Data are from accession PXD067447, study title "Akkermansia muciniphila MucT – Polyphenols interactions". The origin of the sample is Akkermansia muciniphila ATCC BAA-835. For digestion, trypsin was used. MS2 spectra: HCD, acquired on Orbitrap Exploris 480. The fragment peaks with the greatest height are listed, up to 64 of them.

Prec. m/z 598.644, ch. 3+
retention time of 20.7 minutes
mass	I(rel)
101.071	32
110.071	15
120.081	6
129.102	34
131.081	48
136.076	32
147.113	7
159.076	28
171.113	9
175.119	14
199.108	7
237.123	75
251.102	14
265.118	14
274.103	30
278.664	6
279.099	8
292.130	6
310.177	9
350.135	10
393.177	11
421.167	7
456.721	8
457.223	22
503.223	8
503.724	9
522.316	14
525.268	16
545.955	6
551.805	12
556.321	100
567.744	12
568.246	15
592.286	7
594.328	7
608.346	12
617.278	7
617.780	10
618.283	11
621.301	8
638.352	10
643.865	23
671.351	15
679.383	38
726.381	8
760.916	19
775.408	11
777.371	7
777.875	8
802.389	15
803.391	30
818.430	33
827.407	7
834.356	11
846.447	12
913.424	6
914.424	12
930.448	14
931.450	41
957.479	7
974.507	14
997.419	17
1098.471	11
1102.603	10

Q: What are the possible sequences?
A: SADYAALKQAHISQYK, probability 99%

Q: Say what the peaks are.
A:
- imm Q, 101.071
- imm H, 110.071
- y1-H2O, 129.102
- a2, 131.081
- imm Y, 136.076
- y1, 147.113
- b2, 159.076
- int(DY-CO), 251.102
- b3, 274.103
- int(DY), 279.099
- int(QY), 292.130
- y2, 310.177
- int(ADY), 350.135
- y4, 525.268
- y14+++, 545.955
- y9++, 551.805
- y10++, 608.346
- y5, 638.352
- y11++, 643.865
- y12++, 679.383
- y13++, 760.916
- y6, 775.408
- b8-NH3, 803.391
- y14++, 818.430
- y7, 846.447
- b9-NH3, 931.450
- y8-NH3, 957.479
- y8, 974.507
- y9, 1102.603